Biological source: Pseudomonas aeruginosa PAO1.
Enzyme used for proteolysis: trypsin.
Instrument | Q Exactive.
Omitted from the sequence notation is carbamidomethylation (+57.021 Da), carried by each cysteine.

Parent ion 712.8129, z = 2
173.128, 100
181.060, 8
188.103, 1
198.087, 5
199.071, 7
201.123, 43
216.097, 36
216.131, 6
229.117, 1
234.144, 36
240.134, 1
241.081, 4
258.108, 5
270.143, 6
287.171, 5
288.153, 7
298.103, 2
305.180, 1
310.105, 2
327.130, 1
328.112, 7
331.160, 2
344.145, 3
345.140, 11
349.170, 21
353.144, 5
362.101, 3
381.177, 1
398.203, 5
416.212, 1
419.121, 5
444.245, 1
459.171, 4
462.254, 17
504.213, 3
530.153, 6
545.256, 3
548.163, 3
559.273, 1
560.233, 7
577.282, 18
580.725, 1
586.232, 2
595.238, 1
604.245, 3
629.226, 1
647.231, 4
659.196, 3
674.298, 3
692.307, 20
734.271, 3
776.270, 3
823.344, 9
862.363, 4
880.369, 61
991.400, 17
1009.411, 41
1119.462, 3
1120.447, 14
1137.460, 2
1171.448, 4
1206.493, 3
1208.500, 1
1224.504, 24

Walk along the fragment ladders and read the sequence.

Neutral precursor mass: 1423.611 Da, from m/z 712.8129 at charge 2+.

From the C-terminus, the y series, with water plus one proton (19.018) as its origin:
y2 234.144: +215.126 = tentatively K + S, order unknown
y3 349.170: +115.026 = D
y4 462.254: +113.084 = L/I
y5 577.282: +115.028 = D
y6 692.307: +115.025 = D
y7 823.344: +131.037 = M
y8 880.369: +57.025 = G
y9 1009.411: +129.042 = E
y10 1137.460: +128.049 = Q
y11 1224.504: +87.044 = S
Last y ion to MH+: 200.11 = tentatively L/I + S, or T + V, order unknown

b series from the N-terminal end, starting value H+ (1.007):
b2 201.123: +200.116 = tentatively L/I + S, or T + V, order unknown
b3 288.153: +87.030 = S
b4 416.212: +128.059 = Q
b5 545.256: +129.044 = E

Together the steps give <gap 200.116>SQEGMDDLD<gap 215.126>, with each open stretch written as its mass. Read L as L or I.

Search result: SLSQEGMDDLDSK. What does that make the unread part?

200.116 = SL (calculated 200.116)
215.126 = SK (calculated 215.127)
Total: 1423.614 Da calculated, 1423.611 Da from the precursor.

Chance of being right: 0.99
Assigned peaks: 234.144: y_2; 349.170: y_3; 462.254: y_4; 577.282: y_5; 692.307: y_6; 823.344: y_7; 880.369: y_8; 1009.411: y_9; 1137.460: y_10; 1224.504: y_11; 201.123: b_2; 288.153: b_3; 416.212: b_4; 545.256: b_5; 216.131: y_2-H2O; 331.160: y_3-H2O; 444.245: y_4-H2O; 559.273: y_5-H2O; 674.298: y_6-H2O; 862.363: y_8-H2O; 991.400: y_9-H2O; 1119.462: y_10-H2O; 1120.447: y_10-NH3; 560.233: y_10-H2O++; 1206.493: y_11-H2O; 604.245: y_11-NH3++; 270.143: b_3-H2O; 398.203: b_4-H2O; 173.128: a_2; 188.103: internal SQ-CO; 198.087: internal SQ-H2O; 216.097: internal SQ; 229.117: internal DL; 258.108: internal QE; 327.130: internal SQE-H2O; 344.145: internal DDL; 345.140: internal SQE; 362.101: internal MDD; 419.121: internal GMDD; 459.171: internal DDLD